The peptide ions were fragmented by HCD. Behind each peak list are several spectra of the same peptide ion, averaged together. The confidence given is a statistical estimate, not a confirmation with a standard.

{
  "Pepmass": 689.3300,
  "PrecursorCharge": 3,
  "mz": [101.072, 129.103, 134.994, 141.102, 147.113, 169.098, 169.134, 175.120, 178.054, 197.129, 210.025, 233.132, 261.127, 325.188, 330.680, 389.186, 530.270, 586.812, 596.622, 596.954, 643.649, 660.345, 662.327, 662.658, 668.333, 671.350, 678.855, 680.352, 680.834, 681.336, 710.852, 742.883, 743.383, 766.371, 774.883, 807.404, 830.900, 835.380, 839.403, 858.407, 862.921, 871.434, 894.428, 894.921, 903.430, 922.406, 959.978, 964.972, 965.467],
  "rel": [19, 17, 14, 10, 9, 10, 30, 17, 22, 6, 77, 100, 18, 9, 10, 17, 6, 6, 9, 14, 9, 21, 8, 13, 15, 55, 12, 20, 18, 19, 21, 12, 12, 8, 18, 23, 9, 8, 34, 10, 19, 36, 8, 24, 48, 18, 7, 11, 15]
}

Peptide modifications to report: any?
Yes, the peptide is modified: oxidation on M1 and oxidation on M7.

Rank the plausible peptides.
M[+15.9949]IQEQTM[+15.9949]LNVADNSGARR (confident)

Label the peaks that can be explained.
y1 +R = 175.120 | y6 2+ = 330.680 | y10 2+ = 530.270 | y11 2+ +L = 586.812 | y13 2+ +TM[+15.9949] = 710.852 | y14 2+ +Q = 774.883 | y15 2+ +E = 839.403 | y16 2+ +Q = 903.430 | y17 2+ +I = 959.978 | b2 +M[+15.9949]I = 261.127 | b3 +Q = 389.186 | y13-CH4SO 2+ = 678.855 | y14-CH4SO 2+ = 742.883 | y14-NH3 2+ = 766.371 | y15-CH4SO 2+ = 807.404 | y16-CH4SO 2+ = 871.434 | y16-H2O 2+ = 894.428 | y16-NH3 2+ = 894.921 | b2-CH4SO = 197.129 | b3-CH4SO = 325.188 | a2 = 233.132 | immonium Q = 101.072 | y14-CH4SO 2+ 13C = 743.383

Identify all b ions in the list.
b2 and b3.

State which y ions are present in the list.
y1, y6, y10, y11, y13, y14, y15, y16 and y17.